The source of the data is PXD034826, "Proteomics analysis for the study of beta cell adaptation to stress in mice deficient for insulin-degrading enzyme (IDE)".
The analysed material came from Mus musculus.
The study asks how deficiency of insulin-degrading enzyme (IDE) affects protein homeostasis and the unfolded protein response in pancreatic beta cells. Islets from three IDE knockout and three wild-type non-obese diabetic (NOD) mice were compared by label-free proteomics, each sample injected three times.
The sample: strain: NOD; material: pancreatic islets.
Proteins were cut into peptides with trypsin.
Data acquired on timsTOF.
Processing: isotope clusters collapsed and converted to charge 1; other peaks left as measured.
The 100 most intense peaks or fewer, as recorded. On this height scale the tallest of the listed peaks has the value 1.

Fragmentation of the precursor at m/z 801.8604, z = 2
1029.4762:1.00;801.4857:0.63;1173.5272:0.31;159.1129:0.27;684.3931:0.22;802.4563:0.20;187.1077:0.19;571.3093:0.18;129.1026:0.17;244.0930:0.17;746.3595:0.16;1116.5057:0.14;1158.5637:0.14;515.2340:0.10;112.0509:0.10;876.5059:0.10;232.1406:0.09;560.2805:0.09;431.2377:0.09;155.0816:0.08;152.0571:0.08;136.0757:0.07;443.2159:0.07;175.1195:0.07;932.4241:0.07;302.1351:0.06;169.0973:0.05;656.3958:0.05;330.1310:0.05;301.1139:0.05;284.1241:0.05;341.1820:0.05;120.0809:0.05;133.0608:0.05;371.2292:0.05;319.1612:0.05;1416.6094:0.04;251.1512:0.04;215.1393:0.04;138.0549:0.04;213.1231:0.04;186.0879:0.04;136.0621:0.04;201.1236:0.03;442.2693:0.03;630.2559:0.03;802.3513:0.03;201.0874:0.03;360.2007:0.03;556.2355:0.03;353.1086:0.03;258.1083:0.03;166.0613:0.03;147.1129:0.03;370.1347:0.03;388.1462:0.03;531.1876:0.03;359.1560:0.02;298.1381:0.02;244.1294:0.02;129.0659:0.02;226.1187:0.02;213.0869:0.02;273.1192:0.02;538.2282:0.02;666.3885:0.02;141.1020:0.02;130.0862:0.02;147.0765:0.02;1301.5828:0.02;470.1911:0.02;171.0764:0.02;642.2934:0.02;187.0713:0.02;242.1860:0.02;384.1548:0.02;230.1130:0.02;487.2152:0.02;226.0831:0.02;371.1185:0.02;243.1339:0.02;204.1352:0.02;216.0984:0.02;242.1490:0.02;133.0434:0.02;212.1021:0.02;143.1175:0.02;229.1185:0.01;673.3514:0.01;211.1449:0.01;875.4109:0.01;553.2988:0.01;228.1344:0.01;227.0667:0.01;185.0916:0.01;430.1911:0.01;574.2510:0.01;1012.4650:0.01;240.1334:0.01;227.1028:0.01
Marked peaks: 175.1195: y1+ +R; 232.1406: y2+ +G; 360.2007: y3+ +Q; 431.2377: y4+ +A; 560.2805: y5+ +E; 746.3595: y6+ +W; 875.4109: y7+ +E; 932.4241: y8+ +G; 1029.4762: y9+ +P; 515.2340: y9++; 1116.5057: y10+ +S; 1173.5272: y11+ +G; 1301.5828: y12+ +Q; 1416.6094: y13+ +D; 187.1077: b2+ +SV; 302.1351: b3+ +D; 430.1911: b4+ +Q; 487.2152: b5+ +G; 574.2510: b6+ +S; 642.2934: y12-H2O++; 169.0973: b2-H2O+; 284.1241: b3-H2O+; 470.1911: b5-NH3+; 556.2355: b6-H2O+; 159.1129: a2+; 155.0816: internal PG; 185.0916: internal SP; 186.0879: internal QG; 187.0713: internal GE; 201.0874: internal EA; 216.0984: internal DQ-CO; 244.0930: internal DQ; 273.1192: internal QGS; 301.1139: internal DQG; 388.1462: internal DQGS
Best match: SVDQGSPGEWEAQGR 99%
Modifications: none
Elemental formula: C66H99N21O26
Matched intensity: 50%
Cleavages seen: 13 of 14
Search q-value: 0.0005
Protein match: Sulfhydryl oxidase 2 (Qsox2, Q3TMX7)
Location: 566-580
Taxon: Mus musculus
Specificity: one end was not made by the enzyme